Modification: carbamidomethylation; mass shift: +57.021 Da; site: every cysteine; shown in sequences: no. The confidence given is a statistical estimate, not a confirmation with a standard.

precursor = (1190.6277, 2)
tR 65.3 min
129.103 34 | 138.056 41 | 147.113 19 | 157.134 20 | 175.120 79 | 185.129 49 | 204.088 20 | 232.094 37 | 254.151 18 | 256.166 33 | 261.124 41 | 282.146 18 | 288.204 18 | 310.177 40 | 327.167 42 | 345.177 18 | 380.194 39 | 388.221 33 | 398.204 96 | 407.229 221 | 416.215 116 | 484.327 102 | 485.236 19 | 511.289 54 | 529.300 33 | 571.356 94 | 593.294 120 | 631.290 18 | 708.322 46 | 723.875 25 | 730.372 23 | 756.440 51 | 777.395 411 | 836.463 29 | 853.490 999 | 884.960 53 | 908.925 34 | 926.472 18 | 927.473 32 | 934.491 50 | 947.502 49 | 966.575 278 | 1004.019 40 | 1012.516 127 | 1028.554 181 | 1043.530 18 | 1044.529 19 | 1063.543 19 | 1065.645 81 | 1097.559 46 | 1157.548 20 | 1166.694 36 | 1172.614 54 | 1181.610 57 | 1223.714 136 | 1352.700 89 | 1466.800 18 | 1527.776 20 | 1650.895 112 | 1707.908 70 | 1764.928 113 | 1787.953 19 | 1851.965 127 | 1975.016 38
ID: SGSLALSGGPSNEGTVLPGQSPVLR - 0.99
Mods: none; Elemental formula: C101H170N30O36; Theoretical neutral mass: 2379.2394 Da; Share of listed intensity explained: 58%; Bond coverage: 18 of 24; Protein match: Polypyrimidine tract-binding protein 3 (PTBP3, O95758); Taxon: Homo sapiens; Measured neutral mass: 2379.241 Da; Residues whose order the peaks leave open: S1-S3, P10-S11, N12-E13, G19-Q20, P22-V23
Fragment matches: 157.134 internal LA-CO | 175.120 y1 | 185.129 internal LA | 232.094 b3 | 288.204 y2 | 327.167 b4-H2O | 345.177 b4 | 388.221 a5 | 398.204 b5-H2O | 416.215 b5 | 484.327 y4 | 511.289 b6-H2O | 529.300 b6 | 571.356 y5 | 730.372 b9 | 756.440 y7 | 836.463 y8-NH3 | 853.490 y8 | 966.575 y9 | 1065.645 y10 | 1157.548 b13 | 1166.694 y11 | 1223.714 y12 | 1466.800 y14 | 1527.776 b17 | 1650.895 y16 | 1707.908 y17 | 1764.928 y18 | 1851.965 y19

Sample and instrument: Sample species: Homo sapiens. Recorded for this sample: material: bladder tissue; method: LC-MS/MS, Q Exactive HF. MS2 fragmentation method: HCD.